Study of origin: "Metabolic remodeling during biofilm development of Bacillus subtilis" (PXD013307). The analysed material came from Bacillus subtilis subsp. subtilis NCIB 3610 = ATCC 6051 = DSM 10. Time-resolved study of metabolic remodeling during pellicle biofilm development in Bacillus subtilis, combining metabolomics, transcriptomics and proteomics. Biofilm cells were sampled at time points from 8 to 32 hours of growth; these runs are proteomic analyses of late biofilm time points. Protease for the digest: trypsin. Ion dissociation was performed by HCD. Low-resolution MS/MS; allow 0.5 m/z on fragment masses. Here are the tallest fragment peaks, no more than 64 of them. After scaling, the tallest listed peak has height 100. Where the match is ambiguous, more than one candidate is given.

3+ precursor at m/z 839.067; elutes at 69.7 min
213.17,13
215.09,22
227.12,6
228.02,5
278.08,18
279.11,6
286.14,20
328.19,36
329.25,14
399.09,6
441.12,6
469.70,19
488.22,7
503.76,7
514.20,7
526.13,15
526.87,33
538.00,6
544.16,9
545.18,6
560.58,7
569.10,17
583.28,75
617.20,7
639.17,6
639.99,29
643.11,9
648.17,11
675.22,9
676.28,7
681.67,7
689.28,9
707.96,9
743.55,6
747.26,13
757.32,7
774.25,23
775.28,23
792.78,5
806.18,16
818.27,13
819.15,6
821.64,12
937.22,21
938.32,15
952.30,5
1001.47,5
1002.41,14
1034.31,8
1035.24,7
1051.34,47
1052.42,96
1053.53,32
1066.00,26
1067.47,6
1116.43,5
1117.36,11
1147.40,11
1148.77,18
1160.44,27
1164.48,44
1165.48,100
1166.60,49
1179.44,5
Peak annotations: y4 at 488.22; y5 +C[+57.0215] at 648.17; y6 +V at 747.26; y7 +A at 818.27; y9 +AL at 1002.41; y17++ at 1001.47; y18++ +E at 1066.00; y19++ +T at 1116.43; y20++ +S at 1160.44; b5 at 514.20; b6 +E at 643.11; b7 +M at 774.25; b9 +YN at 1051.34; b9++ at 526.13; b10 +I at 1164.48; b11++ +I at 639.17; b12++ +V at 689.28; b14++ +D[+21.9819]A at 792.78; b9-NH3 at 1034.31; b10-NH3 at 1147.40; y16++ or b8 at 937.22; y7 iso1 at 819.15
Leading candidate: VPSTEEMYNIIVDALAVC[+57.0215]PTDR, carrying a sodium ion in place of a proton (+21.982 Da) at an undetermined site - 0.90